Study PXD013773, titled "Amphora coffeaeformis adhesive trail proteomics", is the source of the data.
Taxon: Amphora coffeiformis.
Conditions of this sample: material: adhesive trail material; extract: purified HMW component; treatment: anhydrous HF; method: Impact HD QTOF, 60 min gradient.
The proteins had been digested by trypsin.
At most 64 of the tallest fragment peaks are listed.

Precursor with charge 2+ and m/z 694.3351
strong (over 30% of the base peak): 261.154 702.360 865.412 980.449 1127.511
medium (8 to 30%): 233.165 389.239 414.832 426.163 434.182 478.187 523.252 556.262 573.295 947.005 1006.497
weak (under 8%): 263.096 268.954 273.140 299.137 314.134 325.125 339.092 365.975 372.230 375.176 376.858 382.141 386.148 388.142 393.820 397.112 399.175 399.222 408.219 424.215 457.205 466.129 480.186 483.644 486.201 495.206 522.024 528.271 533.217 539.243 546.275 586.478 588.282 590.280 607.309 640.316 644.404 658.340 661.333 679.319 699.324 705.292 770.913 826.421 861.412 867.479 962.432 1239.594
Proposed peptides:
* FLFDYPTDLEK 99%
Monoisotopic mass: 1386.6707 Da
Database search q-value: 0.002
Measured neutral mass: 1386.656 Da
Fragment assignments:
389.239 y3
702.360 y6
865.412 y7
980.449 y8
1127.511 y9
261.154 b2
408.219 b3
523.252 b4
588.282 y5-NH3
424.215 y7-H2O 2+
962.432 y8-H2O
233.165 a2
314.134 internal-PTD
426.163 internal-FDY
539.243 internal-LFDY